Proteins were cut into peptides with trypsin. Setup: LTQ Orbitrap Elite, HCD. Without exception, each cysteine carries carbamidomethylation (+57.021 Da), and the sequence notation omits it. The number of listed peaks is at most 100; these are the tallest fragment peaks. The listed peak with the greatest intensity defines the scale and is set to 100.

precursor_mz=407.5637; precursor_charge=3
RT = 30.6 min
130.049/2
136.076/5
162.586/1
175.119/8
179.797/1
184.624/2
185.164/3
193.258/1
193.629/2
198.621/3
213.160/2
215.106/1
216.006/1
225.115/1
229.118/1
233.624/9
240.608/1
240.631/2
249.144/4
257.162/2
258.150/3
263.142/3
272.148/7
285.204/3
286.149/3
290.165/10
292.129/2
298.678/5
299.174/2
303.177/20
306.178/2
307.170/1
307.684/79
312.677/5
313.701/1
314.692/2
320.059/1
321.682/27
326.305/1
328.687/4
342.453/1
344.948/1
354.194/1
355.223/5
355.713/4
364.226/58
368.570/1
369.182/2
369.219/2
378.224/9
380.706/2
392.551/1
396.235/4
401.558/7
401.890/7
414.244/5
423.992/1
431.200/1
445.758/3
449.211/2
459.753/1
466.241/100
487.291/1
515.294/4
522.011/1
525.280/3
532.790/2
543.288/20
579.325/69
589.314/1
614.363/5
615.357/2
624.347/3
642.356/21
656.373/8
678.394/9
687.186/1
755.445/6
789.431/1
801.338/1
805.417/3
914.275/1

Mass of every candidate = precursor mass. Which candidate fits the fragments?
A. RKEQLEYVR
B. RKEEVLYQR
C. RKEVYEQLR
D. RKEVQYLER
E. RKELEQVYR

Select B (RKEEVLYQR). b and y ions matched: 4 for A, 17 for B, 6 for C, 5 for D and 6 for E.

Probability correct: 99%
Peaks accounted for: 136.076: imm Y, 175.119: y1, 185.164: int(VL-CO), 198.621: b3-H2O(2+), 213.160: int(VL), 229.118: int(EV), 233.624: y3(2+), 263.142: b4-H2O(2+), 272.148: b4(2+), 285.204: b2, 286.149: y2-NH3, 290.165: y4(2+), 292.129: int(YQ), 303.177: y2, 312.677: b5-H2O(2+), 321.682: b5(2+), 369.219: b6-H2O(2+), 378.224: b6(2+), 396.235: b3-H2O, 401.558: precursor-H2O(3+), 401.890: precursor-NH3(3+), 414.244: b3, 449.211: y3-NH3, 459.753: b7(2+), 466.241: y3, 515.294: a4, 525.280: b4-H2O, 532.790: y8(2+), 543.288: b4, 579.325: y4, 614.363: a5, 624.347: b5-H2O, 642.356: b5, 678.394: y5, 755.445: b6, 789.431: y6-H2O